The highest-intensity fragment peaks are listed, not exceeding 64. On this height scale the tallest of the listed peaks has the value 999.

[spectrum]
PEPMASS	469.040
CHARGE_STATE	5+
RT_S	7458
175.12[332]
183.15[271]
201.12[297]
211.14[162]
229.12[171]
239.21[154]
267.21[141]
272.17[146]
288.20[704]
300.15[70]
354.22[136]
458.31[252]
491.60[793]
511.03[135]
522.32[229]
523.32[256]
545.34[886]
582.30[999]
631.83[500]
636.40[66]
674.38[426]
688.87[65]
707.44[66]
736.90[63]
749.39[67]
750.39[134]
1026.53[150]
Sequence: DGETRFYPLVHNTHESGILR
ID confidence: 0.90
Molecular formula: C103H157N31O32
Intensity explained: 72%
Order not fixed by the main ion series: D1-Y7, P8-L9, N12-H14, G17-I18
Ions assigned: 175.12 y(1), 183.15 PL-CO internal, 211.14 PL internal, 288.20 y(2), 458.31 y(4), 491.60 y(13)+++, 545.34 y(5), 582.30 y(10)++, 631.83 y(11)++, 674.38 y(6), 736.90 y(13)++, 1026.53 y(9)

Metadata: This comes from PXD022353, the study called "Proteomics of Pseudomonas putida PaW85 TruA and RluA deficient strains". Sample organism: Pseudomonas putida KT2440. Conditions of this sample: strain: PaW85 (KT2440 isogenic); material: whole cells; genotype: truA deletion; medium: M9 glucose + casamino acids; time: mid-log phase. The digesting enzyme was trypsin. Note that the instrument was LTQ Orbitrap XL.